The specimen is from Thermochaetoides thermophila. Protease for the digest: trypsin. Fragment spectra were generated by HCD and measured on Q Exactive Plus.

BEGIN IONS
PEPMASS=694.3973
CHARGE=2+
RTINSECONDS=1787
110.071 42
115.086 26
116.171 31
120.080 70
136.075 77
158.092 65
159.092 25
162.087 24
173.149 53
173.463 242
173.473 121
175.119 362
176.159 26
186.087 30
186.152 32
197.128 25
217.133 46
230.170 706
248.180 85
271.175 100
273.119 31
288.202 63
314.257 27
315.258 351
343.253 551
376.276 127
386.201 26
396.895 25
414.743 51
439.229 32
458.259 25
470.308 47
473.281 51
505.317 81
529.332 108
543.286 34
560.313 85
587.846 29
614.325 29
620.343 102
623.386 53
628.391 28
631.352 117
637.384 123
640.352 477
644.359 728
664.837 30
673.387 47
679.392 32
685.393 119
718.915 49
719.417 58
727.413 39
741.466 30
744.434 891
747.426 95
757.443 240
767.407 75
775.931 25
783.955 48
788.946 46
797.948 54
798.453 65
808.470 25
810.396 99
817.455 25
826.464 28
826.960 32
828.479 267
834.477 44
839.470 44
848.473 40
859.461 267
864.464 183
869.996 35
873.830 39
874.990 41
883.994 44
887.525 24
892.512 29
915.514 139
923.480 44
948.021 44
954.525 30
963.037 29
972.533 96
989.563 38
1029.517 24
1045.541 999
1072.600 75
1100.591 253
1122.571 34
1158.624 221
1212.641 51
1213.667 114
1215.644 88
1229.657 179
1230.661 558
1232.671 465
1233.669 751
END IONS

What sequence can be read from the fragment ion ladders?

With m/z 694.3973 and charge 2+, the precursor has a neutral mass of 1386.780 Da.

The y series goes from the C-terminus, and its starting value is water plus a proton (19.018):
y1 175.119: +156.101 = R
y2 288.202: +113.083 = L/I
y4 473.281: +185.079 = maybe A + N, or G + Q; order not shown
y5 560.313: +87.032 = S
y6 631.352: +71.039 = A
y7 744.434: +113.082 = L/I
y8 859.461: +115.027 = D
y9 1045.541: +186.080 = W
MH+ minus the last y ion: 342.25 = L/I with the terminal +229.16

b ladder, starting at 1.007 for a proton, read from the N-terminus:
b1 343.253: +342.246 = L/I with the terminal +229.16
b2 529.332: +186.079 = W
b3 644.359: +115.027 = D
b4 757.443: +113.084 = L/I
b5 828.479: +71.036 = A
b6 915.514: +87.035 = S
b7 972.533: +57.019 = G
b8 1100.591: +128.058 = Q
b9 1213.667: +113.076 = L/I
Difference between MH+ less water and the last b ion: 156.11 = R

(+229.16)-IWDLASGQLR, calculated mass 1386.782 Da, is the peptide that was matched. Caveat: nothing in these steps tells L from I.

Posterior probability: 99%
Peak annotations: 1045.541 [y9], 744.434 [y7], 644.359 [b3], 230.170 [cleaved tag], 343.253 [b1], 175.119 [y1], 315.258 [a1], 859.461 [y8], 828.479 [b5], 1100.591 [b8], 757.443 [b4], 915.514 [b6], 685.393 [precursor-H2O++], 631.352 [y6], 1213.667 [b9], 529.332 [b2], 271.175 [y2-NH3], 972.533 [b7], 560.313 [y5], 1072.600 [a8], 158.092 [y1-NH3], 288.202 [y2], 473.281 [y4], 727.413 [y7-NH3], 543.286 [y5-NH3], 273.119 [internal SGQ], 186.087 [internal GQ], 954.525 [b7-H2O], 614.325 [y6-NH3], 386.201 [internal SGQL], 159.092 [immonium W]